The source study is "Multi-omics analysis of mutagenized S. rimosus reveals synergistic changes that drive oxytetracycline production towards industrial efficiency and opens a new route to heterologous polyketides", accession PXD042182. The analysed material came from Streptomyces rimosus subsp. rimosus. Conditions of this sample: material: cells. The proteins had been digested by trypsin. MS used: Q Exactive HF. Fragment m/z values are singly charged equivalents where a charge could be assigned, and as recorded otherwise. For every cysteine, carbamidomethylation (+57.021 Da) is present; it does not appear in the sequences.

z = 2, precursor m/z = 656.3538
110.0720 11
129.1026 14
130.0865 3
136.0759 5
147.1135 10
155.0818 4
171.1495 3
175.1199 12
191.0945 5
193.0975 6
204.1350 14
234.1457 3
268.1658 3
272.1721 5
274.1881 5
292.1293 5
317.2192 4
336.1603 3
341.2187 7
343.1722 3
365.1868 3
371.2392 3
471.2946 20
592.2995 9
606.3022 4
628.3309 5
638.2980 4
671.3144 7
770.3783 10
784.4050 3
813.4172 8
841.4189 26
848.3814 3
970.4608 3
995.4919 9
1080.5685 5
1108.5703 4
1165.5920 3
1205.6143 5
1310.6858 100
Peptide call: RADAQEVAPGLGK
Certainty: near certain, 99%
Other candidates: none close
Mods: none
Chemical formula: C55H94N18O19
Mass error: -0.9 ppm
Source protein: DUF445 domain-containing protein (SRIMR7_25845, A0ABY3Z710)
Protein positions: 209-221
Organism: Streptomyces rimosus
Precursor neutral mass: 1310.693 Da
Order taken from the database: R1-D3, A4-E6, P9-G10
Assigned peaks:
110.0720 11 n/a
129.1026 14 y1-H2O
130.0865 3 y1-NH3
136.0759 5 n/a
147.1135 10 y1
155.0818 4 n/a
171.1495 3 n/a
175.1199 12 n/a
191.0945 5 n/a
193.0975 6 n/a
204.1350 14 y2
234.1457 3 n/a
268.1658 3 internal VAP
272.1721 5 n/a
274.1881 5 n/a
292.1293 5 n/a
317.2192 4 y3
336.1603 3 b6^2+
341.2187 7 n/a
343.1722 3 b3
365.1868 3 n/a
371.2392 3 n/a
471.2946 20 y5
592.2995 9 n/a
606.3022 4 n/a
628.3309 5 n/a
638.2980 4 n/a
671.3144 7 b6
770.3783 10 b7
784.4050 3 n/a
813.4172 8 n/a
841.4189 26 b8
848.3814 3 n/a
970.4608 3 n/a
995.4919 9 b10
1080.5685 5 n/a
1108.5703 4 b11
1165.5920 3 b12
1205.6143 5 n/a
1310.6858 100 n/a